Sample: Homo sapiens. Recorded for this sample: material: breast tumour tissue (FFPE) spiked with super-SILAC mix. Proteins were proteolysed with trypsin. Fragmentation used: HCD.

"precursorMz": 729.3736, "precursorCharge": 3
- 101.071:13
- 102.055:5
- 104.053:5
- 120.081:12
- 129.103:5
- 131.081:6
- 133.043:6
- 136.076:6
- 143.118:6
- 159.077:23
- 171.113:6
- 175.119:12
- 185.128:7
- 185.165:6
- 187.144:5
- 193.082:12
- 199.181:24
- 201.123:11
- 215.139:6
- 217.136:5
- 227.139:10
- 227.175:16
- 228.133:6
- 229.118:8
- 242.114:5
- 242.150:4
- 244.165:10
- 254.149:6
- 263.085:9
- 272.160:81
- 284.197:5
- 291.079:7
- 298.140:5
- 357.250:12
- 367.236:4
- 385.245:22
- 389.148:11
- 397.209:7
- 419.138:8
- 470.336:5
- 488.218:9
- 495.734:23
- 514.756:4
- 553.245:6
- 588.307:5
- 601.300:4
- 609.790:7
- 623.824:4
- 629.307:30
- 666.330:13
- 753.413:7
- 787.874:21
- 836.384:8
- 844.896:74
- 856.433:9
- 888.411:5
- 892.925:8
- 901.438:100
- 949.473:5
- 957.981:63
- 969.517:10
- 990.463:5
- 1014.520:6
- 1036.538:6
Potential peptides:
1) TGIILNNELLDLC(+57.02)ERC(+57.02)PR (0.99)
Mods: carbamidomethylation on C13 and carbamidomethylation on C16
Elemental formula: C91H156N28O30S2
Error: +0.3 ppm
Bond coverage: 12 of 17
Organism: Homo sapiens
Measured neutral mass: 2185.099 Da
Order taken from the database: T1-G2, N7-E8, L12-E14, R15-C16
Assigned peaks: 102.055 [imm. E] | 131.081 [a2] | 133.043 [imm. C(cam)] | 143.118 [int GI-CO] | 159.077 [b2] | 171.113 [int GI] | 175.119 [y1] | 199.181 [int II-CO] | 201.123 [int LD-CO] | 227.175 [int II] | 228.133 [int LN] | 229.118 [int LD] | 244.165 [a3] | 254.149 [b3-H2O] | 272.160 [b3] | 284.197 [int GII] | 357.250 [a4] | 367.236 [b4-H2O] | 385.245 [b4] | 389.148 [int DLC(+57.02)] | 495.734 [y7 2+] | 553.245 [y8 2+] | 588.307 [y4] | 609.790 [y9 2+] | 666.330 [y10 2+] | 787.874 [y12 2+] | 836.384 [y13-NH3 2+] | 844.896 [y13 2+] | 892.925 [y14-NH3 2+] | 901.438 [y14 2+] | 957.981 [b16 2+] | 990.463 [y7] | 1014.520 [y16 2+]